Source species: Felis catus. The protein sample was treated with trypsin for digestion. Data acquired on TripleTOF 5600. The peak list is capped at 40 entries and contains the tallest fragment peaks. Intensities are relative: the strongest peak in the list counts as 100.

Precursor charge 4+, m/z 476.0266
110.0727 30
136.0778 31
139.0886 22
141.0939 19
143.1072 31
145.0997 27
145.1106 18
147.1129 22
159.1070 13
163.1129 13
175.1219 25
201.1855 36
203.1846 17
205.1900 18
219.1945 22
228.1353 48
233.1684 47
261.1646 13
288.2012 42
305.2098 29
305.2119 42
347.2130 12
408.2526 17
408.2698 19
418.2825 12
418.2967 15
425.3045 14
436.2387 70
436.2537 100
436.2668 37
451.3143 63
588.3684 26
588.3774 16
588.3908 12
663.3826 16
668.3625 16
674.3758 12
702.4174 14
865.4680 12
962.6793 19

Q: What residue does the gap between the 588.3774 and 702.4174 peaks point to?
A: The residue matching the gap of 114.0400 is asparagine (N), residue mass 114.0429.

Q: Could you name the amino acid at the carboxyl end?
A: Lysine, i.e. K.

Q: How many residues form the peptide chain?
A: Number of residues: 11.

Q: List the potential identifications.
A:
1) [+304.2054]-MIGGLFIYNHK[+304.2054] [firm, 99%]

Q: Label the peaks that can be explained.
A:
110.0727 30 H immonium
136.0778 31 Y immonium
139.0886 22 ?
141.0939 19 ?
143.1072 31 ?
145.0997 27 ?
145.1106 18 ?
147.1129 22 ?
159.1070 13 ?
163.1129 13 ?
175.1219 25 ?
201.1855 36 ?
203.1846 17 ?
205.1900 18 ?
219.1945 22 ?
228.1353 48 int(IGG)
233.1684 47 ?
261.1646 13 ?
288.2012 42 ?
305.2098 29 ?
305.2119 42 intact tag
347.2130 12 ?
408.2526 17 a1
408.2698 19 ?
418.2825 12 ?
418.2967 15 ?
425.3045 14 ?
436.2387 70 ?
436.2537 100 b1
436.2668 37 ?
451.3143 63 y1
588.3684 26 ?
588.3774 16 y2
588.3908 12 ?
663.3826 16 b4
668.3625 16 y9-NH3²⁺
674.3758 12 ?
702.4174 14 y3
865.4680 12 y4
962.6793 19 ?

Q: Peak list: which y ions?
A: y1, y2, y3 and y4.